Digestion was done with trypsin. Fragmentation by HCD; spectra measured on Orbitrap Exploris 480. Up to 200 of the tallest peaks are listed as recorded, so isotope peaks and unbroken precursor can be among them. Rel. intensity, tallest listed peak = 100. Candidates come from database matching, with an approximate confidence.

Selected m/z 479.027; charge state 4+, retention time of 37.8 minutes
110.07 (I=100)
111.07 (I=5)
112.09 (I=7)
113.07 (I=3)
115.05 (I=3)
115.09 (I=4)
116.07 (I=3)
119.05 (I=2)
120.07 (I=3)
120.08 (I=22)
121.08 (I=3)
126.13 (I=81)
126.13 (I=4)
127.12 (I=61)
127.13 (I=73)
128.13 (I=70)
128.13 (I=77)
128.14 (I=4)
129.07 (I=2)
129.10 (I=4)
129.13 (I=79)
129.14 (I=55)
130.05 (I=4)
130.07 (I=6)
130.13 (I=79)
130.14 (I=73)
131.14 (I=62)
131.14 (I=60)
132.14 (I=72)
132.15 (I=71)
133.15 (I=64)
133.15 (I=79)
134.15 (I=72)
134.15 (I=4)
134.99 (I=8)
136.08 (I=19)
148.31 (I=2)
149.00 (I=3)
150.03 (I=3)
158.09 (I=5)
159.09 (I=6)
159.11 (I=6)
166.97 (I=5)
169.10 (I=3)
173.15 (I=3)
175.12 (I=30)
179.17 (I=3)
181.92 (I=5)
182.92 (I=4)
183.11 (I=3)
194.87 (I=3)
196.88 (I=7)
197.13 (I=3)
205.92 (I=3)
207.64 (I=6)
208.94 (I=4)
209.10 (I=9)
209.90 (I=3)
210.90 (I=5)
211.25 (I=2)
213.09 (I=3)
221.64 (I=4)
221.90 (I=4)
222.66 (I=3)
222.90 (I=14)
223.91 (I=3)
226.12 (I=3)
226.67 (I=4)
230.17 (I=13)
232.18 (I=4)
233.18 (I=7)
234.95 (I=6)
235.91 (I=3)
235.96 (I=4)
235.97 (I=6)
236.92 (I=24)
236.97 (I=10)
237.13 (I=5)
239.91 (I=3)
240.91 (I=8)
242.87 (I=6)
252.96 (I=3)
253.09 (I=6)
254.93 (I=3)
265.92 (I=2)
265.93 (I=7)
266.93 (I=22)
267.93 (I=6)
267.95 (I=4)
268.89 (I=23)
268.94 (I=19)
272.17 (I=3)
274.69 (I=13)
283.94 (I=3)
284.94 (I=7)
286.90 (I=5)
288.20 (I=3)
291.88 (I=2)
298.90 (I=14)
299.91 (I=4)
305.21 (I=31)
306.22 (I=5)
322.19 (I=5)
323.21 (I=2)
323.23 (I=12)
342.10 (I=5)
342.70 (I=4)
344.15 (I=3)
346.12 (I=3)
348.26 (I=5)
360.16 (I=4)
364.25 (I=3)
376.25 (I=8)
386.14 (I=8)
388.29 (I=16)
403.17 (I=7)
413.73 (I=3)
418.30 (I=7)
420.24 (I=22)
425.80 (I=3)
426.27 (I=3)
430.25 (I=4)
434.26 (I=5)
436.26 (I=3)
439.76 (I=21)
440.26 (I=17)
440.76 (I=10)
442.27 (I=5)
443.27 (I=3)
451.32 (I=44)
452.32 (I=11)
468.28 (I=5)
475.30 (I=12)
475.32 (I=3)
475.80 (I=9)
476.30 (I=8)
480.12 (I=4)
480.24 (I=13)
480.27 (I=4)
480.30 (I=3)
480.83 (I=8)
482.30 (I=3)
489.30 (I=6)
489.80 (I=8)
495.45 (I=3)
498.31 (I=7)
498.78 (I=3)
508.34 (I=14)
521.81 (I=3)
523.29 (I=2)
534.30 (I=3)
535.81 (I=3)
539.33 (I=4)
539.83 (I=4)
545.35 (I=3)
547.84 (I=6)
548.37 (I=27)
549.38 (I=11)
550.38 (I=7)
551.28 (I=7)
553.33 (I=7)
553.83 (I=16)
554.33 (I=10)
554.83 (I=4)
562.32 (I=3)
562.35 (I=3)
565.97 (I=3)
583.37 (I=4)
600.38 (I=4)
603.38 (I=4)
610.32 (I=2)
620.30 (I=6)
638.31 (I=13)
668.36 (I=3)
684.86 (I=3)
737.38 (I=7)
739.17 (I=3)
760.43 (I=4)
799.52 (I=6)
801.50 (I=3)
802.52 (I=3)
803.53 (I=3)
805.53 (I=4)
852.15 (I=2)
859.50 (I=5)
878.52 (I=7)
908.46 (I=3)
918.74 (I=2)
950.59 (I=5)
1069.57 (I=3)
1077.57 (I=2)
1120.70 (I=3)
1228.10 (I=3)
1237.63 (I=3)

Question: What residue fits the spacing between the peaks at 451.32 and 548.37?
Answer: The step is 97.05; proline (P) has residue mass 97.05 and matches it.

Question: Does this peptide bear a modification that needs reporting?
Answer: Yes, the peptide has a TMTpro tag on the N-terminus and a TMTpro tag on K11.

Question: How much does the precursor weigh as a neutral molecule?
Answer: Neutral mass = 4 × (m/z − 1.00728) = 1912.079 Da.

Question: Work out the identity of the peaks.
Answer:
y1: 451.32
y2: 548.37
y2^2: 274.69
b5: 878.52
b5^2: 439.76
b6^2: 489.30
b7^2: 553.33
b3-NH3: 600.38
imm R-NH3: 112.09
imm F: 120.08
whole tag: 305.21
tag reporter: 126.13
tag reporter: 126.13
tag reporter: 127.12
tag reporter: 127.13
tag reporter: 128.13
tag reporter: 128.13
tag reporter: 128.14
tag reporter: 129.13
tag reporter: 129.14
tag reporter: 130.13
tag reporter: 130.14
tag reporter: 131.14
tag reporter: 131.14
tag reporter: 132.14
tag reporter: 132.15
tag reporter: 133.15
tag reporter: 133.15
tag reporter: 134.15
tag reporter: 134.15
imm F iso1: 121.08
whole tag iso1: 306.22
b5^2 iso1: 440.26
b5^2 iso2: 440.76
y1 iso1: 452.32
y2 iso1: 549.38
y2 iso2: 550.38

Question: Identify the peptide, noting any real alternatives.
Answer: [+304.2071]-RGVFNVQMEPK[+304.2071] (high, 98%)

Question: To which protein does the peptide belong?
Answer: Eukaryotic translation initiation factor 2 subunit 1 (EIF2S1, P05198), residues 266 to 276.